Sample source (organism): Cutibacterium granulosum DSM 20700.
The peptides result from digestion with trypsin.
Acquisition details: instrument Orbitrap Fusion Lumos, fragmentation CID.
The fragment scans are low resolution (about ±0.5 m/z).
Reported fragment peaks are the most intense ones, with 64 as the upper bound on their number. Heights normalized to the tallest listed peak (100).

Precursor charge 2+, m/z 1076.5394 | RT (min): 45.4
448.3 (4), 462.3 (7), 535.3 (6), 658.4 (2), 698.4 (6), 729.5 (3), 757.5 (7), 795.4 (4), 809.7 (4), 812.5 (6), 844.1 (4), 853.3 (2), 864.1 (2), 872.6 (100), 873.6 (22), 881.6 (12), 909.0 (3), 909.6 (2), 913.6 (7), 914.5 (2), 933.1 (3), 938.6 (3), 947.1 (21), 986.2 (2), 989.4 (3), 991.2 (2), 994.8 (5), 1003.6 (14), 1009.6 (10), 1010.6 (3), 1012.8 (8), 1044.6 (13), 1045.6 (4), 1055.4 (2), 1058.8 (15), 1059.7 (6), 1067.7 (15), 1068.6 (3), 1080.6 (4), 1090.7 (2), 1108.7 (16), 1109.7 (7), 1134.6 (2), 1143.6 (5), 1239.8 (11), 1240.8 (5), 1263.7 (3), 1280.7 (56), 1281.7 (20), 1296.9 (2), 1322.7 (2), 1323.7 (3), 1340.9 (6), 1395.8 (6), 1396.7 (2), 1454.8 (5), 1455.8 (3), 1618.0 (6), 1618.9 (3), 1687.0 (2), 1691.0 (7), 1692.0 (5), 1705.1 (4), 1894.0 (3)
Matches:
* AFSRPVVDHVMTNYSGMLK	0.99
Intensity explained: 84%
Cleavages seen: 14 of 18
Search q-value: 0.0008
Neutral mass: 2151.064 Da
Termini: one end was not made by the enzyme
Marked peaks: 448.3 (y4), 462.3 (b4), 535.3 (y5), 658.4 (b6), 698.4 (y6), 729.5 (a7), 757.5 (b7), 795.4 (y7-NH3), 812.5 (y7), 872.6 (b8), 873.6 (b8 isotope), 881.6 (b16^2+), 913.6 (y8), 914.5 (y8 isotope), 947.1 (b17^2+), 1003.6 (b18^2+), 1009.6 (b9), 1010.6 (b9 isotope), 1044.6 (y9), 1045.6 (y9 isotope), 1067.7 (p-H2O^2+), 1090.7 (b10-H2O), 1108.7 (b10), 1109.7 (b10 isotope), 1143.6 (y10), 1239.8 (b11), 1240.8 (b11 isotope), 1263.7 (y11-NH3), 1280.7 (y11), 1281.7 (y11 isotope), 1322.7 (b12-H2O), 1323.7 (b12-NH3), 1340.9 (b12), 1395.8 (y12), 1396.7 (y12 isotope), 1454.8 (b13), 1455.8 (b13 isotope), 1618.0 (b14), 1618.9 (b14 isotope), 1687.0 (b15-H2O), 1691.0 (y15), 1692.0 (y15 isotope), 1705.1 (b15)